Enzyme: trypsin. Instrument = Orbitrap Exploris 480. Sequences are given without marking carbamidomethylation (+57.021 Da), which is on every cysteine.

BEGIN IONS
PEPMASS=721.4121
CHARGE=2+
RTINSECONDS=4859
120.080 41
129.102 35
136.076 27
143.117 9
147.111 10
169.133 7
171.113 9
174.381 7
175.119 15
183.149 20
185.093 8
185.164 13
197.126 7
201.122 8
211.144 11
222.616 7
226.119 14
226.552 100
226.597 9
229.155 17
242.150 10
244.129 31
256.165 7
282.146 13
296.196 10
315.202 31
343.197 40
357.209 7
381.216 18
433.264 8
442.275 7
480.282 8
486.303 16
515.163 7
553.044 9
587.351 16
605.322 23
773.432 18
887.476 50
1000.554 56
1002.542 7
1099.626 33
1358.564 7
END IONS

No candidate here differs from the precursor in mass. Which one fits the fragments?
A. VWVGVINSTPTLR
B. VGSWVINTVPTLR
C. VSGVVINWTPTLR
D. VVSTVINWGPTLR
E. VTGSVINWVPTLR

Answer: C
Ion matches (b and y): 3 for A, 3 for B, 9 for C, 2 for D and 3 for E.

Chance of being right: 99%
Peak identities: y1 = 175.119, b3-18 = 226.119, b3 = 244.129, internal GVV = 256.165, a4 = 315.202, b4 = 343.197, y4 = 486.303, y5 = 587.351, y6 = 773.432, y7 = 887.476, y8 = 1000.554, y9 = 1099.626